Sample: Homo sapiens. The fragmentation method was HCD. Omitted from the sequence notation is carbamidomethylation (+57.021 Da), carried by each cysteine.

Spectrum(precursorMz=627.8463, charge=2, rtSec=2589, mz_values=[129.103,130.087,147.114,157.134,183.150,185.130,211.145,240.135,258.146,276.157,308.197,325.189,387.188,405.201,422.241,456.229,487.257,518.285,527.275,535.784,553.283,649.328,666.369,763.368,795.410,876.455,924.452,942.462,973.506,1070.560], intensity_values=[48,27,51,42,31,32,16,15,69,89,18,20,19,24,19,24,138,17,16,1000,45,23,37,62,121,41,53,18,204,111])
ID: LAPPINMIEEK, probability 0.99
Error: +7.2 ppm
Share of listed intensity explained: 92%
Organism: Homo sapiens
Order not fixed by the main ion series: L1-A2
Ions assigned:
129.103,y1-H2O
130.087,y1-NH3
147.114,y1
157.134,a2
183.150,int PI-CO
185.130,b2
211.145,int PI
258.146,y2-H2O
276.157,y2
308.197,int PPI
325.189,int PIN
387.188,y3-H2O
405.201,y3
422.241,int PPIN
456.229,int PINM
487.257,y8 2+
518.285,y4
527.275,y9-NH3 2+
535.784,y9 2+
553.283,int PPINM
649.328,y5
666.369,int PPINMI
763.368,y6
876.455,y7
973.506,y8
1070.560,y9